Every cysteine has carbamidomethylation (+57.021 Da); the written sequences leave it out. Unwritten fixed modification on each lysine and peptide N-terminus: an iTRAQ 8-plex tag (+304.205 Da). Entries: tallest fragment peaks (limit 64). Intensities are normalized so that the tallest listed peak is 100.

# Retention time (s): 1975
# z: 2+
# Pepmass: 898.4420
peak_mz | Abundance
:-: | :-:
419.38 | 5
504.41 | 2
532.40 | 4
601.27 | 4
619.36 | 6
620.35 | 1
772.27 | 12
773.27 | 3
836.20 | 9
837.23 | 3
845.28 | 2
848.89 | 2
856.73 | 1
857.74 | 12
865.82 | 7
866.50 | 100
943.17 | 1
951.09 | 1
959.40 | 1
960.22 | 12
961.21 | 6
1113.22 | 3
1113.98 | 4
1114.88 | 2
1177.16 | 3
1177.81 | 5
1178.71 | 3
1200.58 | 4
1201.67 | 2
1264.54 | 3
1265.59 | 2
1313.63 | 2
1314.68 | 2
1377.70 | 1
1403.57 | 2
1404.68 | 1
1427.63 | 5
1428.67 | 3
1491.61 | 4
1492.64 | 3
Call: NLSPEDGGSIEAM[+15.9949]R, probability 90%
Molecular formula: C66[13C]7H122N21[15N]O28S | Share of listed intensity explained: 23% | From protein: WD repeat domain 36 (Wdr36, F1MA04) | Position in protein: 808-821 | Neutral mass: 1794.869 Da
Peak annotations: b6+ (960.22), y8+ (836.20), b3+ (619.36), b6+ iso1 (961.21), b1+ (419.38), b2+ (532.40), b3-H2O+ (601.27), y12+ (1264.54), y8+ iso1 (837.23), a2+ (504.41), y12+ iso1 (1265.59), b3+ iso1 (620.35)

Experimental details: The sample originates from Rattus rattus. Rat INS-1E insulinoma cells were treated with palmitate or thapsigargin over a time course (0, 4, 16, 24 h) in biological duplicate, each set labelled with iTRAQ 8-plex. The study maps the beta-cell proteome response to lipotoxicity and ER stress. Recorded for this sample: material: INS-1E insulinoma cells; strain: INS-1E. Enzymatic digestion was performed using trypsin. Instrument and fragmentation method: LTQ Orbitrap Velos, CID. Expect fragment mass errors of up to 0.5 m/z.